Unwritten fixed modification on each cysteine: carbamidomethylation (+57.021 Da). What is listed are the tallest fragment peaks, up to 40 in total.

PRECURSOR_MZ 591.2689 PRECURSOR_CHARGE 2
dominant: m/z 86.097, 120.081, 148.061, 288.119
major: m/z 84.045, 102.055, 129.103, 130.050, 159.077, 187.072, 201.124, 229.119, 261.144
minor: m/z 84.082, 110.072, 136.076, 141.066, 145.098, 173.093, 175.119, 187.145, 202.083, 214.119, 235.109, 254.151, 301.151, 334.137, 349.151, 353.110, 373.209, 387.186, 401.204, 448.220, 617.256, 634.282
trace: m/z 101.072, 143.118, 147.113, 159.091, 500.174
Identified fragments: 148.061 (y1 +E), 261.144 (y2 +L), 187.072 (b2 +GE), 334.137 (b3 +F), 634.282 (b6 +SNV), 130.050 (y1-H2O), 617.256 (b6-NH3), 159.077 (a2), 145.098 (int TA-CO), 173.093 (int TA), 201.124 (int VT), 202.083 (int SN), 214.119 (int NV), 229.119 (int DL), 235.109 (int FS), 288.119 (int TAD), 301.151 (int SNV), 349.151 (int FSN), 387.186 (int VTAD), 401.204 (int TADL), 448.220 (int FSNV), 84.045 (Imm-E-H2O), 86.097 (Imm-L/I), 102.055 (Imm-E), 120.081 (Imm-F)
Putative IDs:
1) GEFSNVTADLE (99%)
Formula: C50H76N12O21
Calculated monoisotopic mass: 1180.5248 Da
Precursor mass error: -1.3 ppm
Bond coverage: 5 of 10
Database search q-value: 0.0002
Source protein: Proteasome subunit beta (BJF96_g2190, A0A2J8DEN8)
Species: Verticillium dahliae

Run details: The sample was sourced from Verticillium dahliae JR2. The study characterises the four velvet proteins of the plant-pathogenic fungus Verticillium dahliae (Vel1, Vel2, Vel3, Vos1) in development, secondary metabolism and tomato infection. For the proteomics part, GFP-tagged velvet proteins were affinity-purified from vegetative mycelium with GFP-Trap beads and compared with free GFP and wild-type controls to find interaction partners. The sample: strain: JR2; material: mycelium; medium: potato dextrose medium; time: 72 h growth; extract: GFP-Trap affinity pull-down. The digestion used trypsin. The instrument used was Q Exactive HF. Multiply charged fragments may be listed at their singly charged m/z, since the data were charge-deconvoluted.